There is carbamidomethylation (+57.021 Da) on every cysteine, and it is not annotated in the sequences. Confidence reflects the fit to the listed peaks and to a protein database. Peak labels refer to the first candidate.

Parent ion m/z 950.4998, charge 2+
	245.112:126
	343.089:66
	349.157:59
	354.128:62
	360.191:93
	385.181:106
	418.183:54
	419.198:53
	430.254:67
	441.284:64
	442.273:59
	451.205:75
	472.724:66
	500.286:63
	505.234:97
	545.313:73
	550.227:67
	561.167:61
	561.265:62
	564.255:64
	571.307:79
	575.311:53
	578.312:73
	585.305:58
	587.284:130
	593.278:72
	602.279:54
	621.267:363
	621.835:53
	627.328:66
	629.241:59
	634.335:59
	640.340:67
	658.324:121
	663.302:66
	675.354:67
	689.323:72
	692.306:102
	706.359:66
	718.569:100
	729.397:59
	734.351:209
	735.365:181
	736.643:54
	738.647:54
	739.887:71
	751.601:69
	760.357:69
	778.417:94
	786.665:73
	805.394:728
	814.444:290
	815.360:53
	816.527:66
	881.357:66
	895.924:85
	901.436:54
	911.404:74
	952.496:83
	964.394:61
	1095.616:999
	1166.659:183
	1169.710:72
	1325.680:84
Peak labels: y5 505.23 | b5 550.23 | y12-NH3^2 575.31 | y6-NH3 587.28 | a6 593.28 | b6 621.27 | a7 706.36 | b7 734.35 | b8 805.39 | y8 814.44 | y11 1095.62 | y12 1166.66
Sequences that fit:
* FAQ[Deamidated]MAALAPALPLVGGDTR: possible
Measured neutral mass: 1898.985 Da

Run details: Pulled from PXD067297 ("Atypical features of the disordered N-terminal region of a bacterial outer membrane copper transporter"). The sample comes from Caulobacter vibrioides NA1000. Recorded for this sample: strain: NA1000; medium: PYE. For digestion, trypsin was used. Mass spectrometer used: timsTOF Pro.